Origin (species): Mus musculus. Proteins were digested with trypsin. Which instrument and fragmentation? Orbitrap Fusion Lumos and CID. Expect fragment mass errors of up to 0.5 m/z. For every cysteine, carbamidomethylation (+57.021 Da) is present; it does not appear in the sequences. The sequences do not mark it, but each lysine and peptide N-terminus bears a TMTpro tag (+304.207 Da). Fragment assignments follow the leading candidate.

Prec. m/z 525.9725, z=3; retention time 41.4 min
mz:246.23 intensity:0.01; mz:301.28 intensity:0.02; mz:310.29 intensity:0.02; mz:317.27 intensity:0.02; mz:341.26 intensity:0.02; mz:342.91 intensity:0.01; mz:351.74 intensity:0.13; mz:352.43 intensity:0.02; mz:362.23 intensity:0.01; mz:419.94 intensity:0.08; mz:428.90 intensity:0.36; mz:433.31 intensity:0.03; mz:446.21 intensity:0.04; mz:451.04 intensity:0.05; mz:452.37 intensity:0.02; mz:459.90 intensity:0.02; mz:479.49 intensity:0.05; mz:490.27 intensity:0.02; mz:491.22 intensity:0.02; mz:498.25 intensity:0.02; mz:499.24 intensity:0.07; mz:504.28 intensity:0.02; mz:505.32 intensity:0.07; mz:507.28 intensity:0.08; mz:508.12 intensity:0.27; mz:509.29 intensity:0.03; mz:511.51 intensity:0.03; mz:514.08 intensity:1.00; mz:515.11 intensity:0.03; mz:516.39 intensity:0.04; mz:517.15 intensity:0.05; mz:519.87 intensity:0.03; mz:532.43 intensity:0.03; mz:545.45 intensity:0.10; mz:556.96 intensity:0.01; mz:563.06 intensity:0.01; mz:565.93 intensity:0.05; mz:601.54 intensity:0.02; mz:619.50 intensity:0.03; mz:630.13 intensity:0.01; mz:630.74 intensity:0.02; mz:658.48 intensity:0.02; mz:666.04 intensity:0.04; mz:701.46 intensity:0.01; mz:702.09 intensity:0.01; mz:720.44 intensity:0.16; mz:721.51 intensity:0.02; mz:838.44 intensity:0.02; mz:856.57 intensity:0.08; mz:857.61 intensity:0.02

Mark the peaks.
y8-H2O++ = 419.94, y8++ = 428.90, b1 = 433.31, y4 = 446.21, b6++ = 459.90, y9++ = 479.49, y10-H2O++ = 514.08, b7++ = 516.39, b2 = 532.43, y5 = 545.45, b8++ = 565.93, b3 = 619.50, y6 = 658.48, b10++ = 666.04, b4 = 720.44, b4 13C = 721.51, y8 = 856.57, y8 13C = 857.61

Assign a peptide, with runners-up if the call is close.
QVSTPTLVEAAR, near certain

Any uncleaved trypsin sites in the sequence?
None were missed.

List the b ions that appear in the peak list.
b1, b2, b3, b4, b6, b7, b8 and b10.

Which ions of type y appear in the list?
y4, y5, y6, y8 and y9.

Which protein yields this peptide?
Albumin (Alb, P07724), residues 441 to 452.